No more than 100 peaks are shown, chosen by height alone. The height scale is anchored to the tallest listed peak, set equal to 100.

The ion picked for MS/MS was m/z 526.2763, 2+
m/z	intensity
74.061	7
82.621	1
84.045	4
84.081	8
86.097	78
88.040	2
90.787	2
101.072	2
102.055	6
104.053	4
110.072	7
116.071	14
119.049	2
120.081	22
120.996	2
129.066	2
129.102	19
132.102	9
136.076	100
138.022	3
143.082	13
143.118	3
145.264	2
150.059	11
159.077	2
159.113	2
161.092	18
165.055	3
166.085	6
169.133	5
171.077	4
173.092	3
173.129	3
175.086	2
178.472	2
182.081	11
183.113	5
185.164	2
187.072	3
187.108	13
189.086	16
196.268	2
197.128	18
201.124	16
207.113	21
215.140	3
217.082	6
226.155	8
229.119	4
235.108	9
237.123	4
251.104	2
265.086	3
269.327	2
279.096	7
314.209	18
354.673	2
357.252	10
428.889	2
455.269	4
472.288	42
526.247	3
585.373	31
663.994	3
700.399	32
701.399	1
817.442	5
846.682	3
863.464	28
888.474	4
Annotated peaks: y(1)+ (132.102) | y(4)+ (472.288) | y(5)+ (585.373) | y(6)+ (700.399) | y(7)+ (863.464) | b(2)+ (189.086) | y(2)-H2O+ (201.124) | b(2)-H2O+ (171.077) | a(2)+ (161.092) | int(DL) (229.119) | int(YD-CO) (251.104) | int(YD) (279.096) | immonium T (74.061) | immonium L/I (86.097) | immonium D (88.040) | immonium Y (136.076) | y(6)+ 13C (701.399)
Top hit: STYDLPRSL, very strong
Molecular formula: C46H74N12O16
Error: +3.3 ppm
Matched intensity: 56%
Cleavages seen: 5 of 8
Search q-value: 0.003
Measured neutral mass: 1050.538 Da

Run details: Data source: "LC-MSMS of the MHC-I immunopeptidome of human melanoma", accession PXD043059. Sample from Homo sapiens. Sample details: extract: MHC class I immunoprecipitated peptides. The peptides went into the measurement without being digested by a protease. Spectra from orbitrap.